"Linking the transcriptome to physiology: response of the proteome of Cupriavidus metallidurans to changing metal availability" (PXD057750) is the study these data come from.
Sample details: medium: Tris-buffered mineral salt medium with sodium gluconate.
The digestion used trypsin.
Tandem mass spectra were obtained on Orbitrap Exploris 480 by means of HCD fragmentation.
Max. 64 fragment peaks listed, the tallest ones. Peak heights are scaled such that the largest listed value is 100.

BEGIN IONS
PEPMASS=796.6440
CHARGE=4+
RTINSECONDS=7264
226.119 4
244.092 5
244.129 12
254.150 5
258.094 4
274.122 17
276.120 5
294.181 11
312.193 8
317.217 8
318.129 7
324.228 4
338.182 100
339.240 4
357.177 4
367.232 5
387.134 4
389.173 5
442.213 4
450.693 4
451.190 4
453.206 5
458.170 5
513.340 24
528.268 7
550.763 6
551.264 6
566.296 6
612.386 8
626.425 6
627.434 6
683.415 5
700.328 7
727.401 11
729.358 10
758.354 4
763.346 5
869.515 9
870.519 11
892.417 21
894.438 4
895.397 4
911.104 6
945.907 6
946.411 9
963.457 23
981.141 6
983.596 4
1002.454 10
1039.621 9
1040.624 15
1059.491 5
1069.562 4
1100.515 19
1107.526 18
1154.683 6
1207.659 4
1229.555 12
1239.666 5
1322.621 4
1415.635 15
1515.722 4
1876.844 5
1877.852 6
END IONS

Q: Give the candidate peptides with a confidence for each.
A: AATPLTTDAKPLLTC[+57.0215]DVWEHAYYIDYR
Assignment confidence: confident, 99%

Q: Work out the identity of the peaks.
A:
226.119,b(3)-H2O
244.129,b(3)
294.181,int(TPL-H2O)
312.193,int(TPL)
318.129,int(TTD)
324.228,int(PLL)
338.182,y(2)
339.240,int(KPL)
453.206,y(3)
528.268,int(PLTTD)
550.763,y(8)²⁺
551.264,y(8)²⁺ 13C
566.296,y(4)
729.358,y(5)
892.417,y(6)
895.397,y(13)²⁺
911.104,b(24)³⁺
945.907,y(14)²⁺
946.411,y(14)²⁺ 13C
963.457,y(7)
1002.454,y(15)²⁺
1100.515,y(8)
1107.526,y(17)²⁺
1229.555,y(9)
1415.635,y(10)

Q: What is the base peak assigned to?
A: Peak at m/z 338.182, assigned y(2): the last 2 residues (YR), charge 1+.

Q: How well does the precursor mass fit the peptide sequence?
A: A theoretical m/z of 796.6418 puts the error at +2.7 ppm.